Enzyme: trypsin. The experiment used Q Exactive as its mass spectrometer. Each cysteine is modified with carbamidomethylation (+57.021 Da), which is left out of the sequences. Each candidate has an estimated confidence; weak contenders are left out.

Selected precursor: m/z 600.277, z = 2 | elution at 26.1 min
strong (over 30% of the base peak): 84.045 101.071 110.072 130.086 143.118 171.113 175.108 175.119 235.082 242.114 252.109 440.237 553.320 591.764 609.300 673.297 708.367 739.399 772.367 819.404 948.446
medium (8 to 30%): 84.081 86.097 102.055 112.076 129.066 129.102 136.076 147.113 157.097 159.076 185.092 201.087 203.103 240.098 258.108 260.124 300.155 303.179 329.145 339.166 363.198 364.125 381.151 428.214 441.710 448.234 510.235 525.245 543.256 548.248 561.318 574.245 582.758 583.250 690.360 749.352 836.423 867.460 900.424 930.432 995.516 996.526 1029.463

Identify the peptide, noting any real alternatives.
NHEEELAAMR, probability 0.99

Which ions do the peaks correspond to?
m/z 252.109: b2
m/z 235.082: b2-NH3
m/z 110.072: imm(H)
m/z 948.446: y8
m/z 819.404: y7
m/z 175.119: y1
m/z 84.045: imm(E-H2O)
m/z 591.764: prec-NH3^2
m/z 690.360: y6
m/z 86.097: imm(L/I)
m/z 543.256: y9^2
m/z 381.151: b3
m/z 102.055: imm(E)
m/z 364.125: b3-NH3
m/z 448.234: y4
m/z 561.318: y5
m/z 930.432: y8-H2O
Further peaks fit a co-eluting peptide: VAEQVYM(+15.99)STR/2 at m/z 600.29, with b2 171.113, b3 300.155, y3 363.198, b4 428.214, y4 510.235, y5 673.297, y6 772.367, y7 900.424, y8 1029.463